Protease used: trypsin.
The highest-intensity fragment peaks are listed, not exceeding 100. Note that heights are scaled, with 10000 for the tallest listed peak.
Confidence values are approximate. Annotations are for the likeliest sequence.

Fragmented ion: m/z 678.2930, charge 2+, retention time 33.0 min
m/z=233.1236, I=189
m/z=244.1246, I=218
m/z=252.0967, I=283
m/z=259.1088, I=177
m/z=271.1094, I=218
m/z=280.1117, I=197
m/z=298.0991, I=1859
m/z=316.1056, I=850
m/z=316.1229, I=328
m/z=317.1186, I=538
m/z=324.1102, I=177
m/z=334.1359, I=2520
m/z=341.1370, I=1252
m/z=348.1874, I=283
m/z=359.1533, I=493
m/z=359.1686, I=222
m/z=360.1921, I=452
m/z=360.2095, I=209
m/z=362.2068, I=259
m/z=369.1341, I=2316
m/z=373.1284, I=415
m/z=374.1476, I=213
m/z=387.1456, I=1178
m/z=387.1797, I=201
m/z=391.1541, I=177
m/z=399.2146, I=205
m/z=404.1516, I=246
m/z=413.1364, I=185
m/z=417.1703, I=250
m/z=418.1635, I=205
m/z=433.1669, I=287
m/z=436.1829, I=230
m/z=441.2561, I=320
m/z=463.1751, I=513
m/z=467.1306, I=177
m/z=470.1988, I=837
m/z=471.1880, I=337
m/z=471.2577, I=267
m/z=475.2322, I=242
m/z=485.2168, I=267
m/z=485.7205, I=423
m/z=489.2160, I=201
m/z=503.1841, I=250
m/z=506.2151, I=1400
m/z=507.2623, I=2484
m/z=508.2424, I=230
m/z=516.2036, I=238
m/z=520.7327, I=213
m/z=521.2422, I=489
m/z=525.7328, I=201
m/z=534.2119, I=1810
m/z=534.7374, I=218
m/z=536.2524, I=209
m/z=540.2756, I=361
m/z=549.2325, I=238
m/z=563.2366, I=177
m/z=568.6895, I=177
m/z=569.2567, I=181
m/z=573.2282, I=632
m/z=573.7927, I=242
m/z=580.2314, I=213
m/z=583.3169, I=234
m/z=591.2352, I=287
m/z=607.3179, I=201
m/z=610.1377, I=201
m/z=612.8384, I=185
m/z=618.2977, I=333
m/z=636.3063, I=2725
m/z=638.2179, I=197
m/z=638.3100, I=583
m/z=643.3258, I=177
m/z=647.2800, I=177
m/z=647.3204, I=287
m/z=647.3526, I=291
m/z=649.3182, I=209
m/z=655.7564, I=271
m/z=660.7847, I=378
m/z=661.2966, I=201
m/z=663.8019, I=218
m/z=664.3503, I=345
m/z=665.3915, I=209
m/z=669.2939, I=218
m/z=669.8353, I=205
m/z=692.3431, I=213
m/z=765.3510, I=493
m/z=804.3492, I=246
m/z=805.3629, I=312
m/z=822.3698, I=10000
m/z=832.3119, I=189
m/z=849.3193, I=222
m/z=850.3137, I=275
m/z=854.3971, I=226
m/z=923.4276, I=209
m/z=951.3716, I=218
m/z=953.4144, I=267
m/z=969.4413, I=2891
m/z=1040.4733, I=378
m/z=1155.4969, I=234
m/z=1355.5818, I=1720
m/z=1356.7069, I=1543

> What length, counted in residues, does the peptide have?
Peptide length = 12 residues.

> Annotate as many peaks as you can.
360.19 is y3 +ANR; 507.26 is y4 +F; 636.31 is y5 +E; 765.35 is y6 +E; 822.37 is y7 +G; 969.44 is y8 +F; 485.22 is y8(2+); 1040.47 is y9 +A; 520.73 is y9(2+); 1155.50 is y10 +D; 316.11 is b3 +EAD; 387.15 is b4 +A; 534.21 is b5 +F; 591.24 is b6 +G; 849.32 is b8 +EE; 618.30 is y5-H2O; 804.35 is y7-H2O; 569.26 is y10-H2O(2+); 298.10 is b3-H2O; 369.13 is b4-H2O; 516.20 is b5-H2O; 573.23 is b6-H2O; 359.15 is a4; 669.29 is precursor-H2O(2+); 1355.58 is precursor; 334.14 is internal DAF; 463.18 is internal FGEE

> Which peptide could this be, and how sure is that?
EADAFGEEFANR
Posterior probability: 0.99